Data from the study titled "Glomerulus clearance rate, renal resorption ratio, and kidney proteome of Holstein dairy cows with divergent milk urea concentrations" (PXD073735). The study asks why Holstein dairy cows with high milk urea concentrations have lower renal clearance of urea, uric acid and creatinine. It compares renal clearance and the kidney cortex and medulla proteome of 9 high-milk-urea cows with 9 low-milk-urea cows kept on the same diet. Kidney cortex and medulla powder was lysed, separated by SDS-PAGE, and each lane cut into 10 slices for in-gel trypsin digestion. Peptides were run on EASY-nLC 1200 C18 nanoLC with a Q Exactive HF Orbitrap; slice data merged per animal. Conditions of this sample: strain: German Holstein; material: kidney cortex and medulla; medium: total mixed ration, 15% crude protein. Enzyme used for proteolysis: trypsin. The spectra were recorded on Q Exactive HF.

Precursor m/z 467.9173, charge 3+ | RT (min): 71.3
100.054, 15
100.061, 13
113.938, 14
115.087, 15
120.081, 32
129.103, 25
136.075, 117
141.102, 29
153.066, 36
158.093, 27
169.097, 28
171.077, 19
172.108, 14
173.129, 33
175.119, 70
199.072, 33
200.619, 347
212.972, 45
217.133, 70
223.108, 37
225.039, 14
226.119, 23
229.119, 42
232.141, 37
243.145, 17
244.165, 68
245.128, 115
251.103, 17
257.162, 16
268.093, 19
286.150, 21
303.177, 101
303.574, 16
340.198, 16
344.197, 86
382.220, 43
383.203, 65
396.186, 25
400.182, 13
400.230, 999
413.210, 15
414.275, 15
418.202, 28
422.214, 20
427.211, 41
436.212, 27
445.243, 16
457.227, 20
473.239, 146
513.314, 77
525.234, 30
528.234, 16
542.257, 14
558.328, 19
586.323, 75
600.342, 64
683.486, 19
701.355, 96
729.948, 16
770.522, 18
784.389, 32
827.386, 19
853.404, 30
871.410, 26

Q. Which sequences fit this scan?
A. PFVELDTSLPAGR
Conf.: 99%
Close rivals: none in contention

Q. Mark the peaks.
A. 120.081 (immonium F), 141.102 (internal PA-CO), 158.093 (y1-NH3), 169.097 (internal PA), 175.119 (y1), 200.619 (y4(2+)), 217.133 (a2), 226.119 (internal PAG), 229.119 (internal VE), 232.141 (y2), 245.128 (b2), 257.162 (y5(2+)), 286.150 (y3-NH3), 303.177 (y3), 344.197 (b3), 382.220 (y4-H2O), 383.203 (y4-NH3), 400.230 (y4), 445.243 (a4), 457.227 (internal VELD), 473.239 (b4), 513.314 (y5), 558.328 (a5), 586.323 (b5), 600.342 (y6), 701.355 (b6), 784.389 (b7-H2O)

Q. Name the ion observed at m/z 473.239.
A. You are looking at b4 at m/z 473.239, which corresponds to the first 4 residues (PFVE), charge 1+.

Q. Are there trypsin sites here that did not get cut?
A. It has none.